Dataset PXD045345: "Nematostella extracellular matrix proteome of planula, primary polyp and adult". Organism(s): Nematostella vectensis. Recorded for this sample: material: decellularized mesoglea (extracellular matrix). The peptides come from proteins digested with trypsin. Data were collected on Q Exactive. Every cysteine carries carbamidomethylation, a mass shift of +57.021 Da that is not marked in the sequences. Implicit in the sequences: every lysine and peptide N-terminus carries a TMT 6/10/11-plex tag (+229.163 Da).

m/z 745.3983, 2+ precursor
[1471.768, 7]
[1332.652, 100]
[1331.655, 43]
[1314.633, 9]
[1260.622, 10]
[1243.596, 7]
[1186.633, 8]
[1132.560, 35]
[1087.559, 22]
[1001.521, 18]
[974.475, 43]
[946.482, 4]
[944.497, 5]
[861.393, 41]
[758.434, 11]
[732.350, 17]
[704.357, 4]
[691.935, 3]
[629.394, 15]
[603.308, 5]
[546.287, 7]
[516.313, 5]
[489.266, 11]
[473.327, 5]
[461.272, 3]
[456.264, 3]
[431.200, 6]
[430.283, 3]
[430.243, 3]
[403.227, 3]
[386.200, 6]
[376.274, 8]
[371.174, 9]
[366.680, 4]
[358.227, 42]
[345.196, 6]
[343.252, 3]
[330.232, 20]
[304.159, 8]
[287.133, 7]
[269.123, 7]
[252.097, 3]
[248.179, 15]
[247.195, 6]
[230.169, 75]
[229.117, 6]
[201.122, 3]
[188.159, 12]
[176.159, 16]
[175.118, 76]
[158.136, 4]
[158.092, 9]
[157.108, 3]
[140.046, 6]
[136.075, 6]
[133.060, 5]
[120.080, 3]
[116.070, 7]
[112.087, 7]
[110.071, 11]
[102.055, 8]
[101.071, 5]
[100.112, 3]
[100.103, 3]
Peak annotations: y1 175.118, y2 304.159, y3 403.227, y4 516.313, y5 629.394, y6 758.434, y8 944.497, y9 1001.521, y10 1132.560, b1 358.227, b2 489.266, b3 546.287, b4 603.308, b5 732.350, b6 861.393, b7 974.475, b8 1087.559, b9 1186.633, y1-H2O 157.108, y1-NH3 158.092, y2-NH3 287.133, y3-NH3 386.200, a1 330.232, a2 461.272, a5 704.357, a7 946.482, int(VE-CO) 201.122, int(VE) 229.117, immonium Q 101.071, immonium E 102.055, immonium R-NH3 112.087, cleaved tag 230.169
Proposed peptide: QMGGEELLVER
Confidence: 0.99
Modifications: only the fixed ones
Calculated monoisotopic mass: 1488.7809 Da
Matched intensity: 61%
Protein match: Cilia- and flagella-associated protein 45 (NEMVEDRAFT_v1g169166, A7SD44)
Observed mass: 1488.782 Da
Order not shown by the fragments: none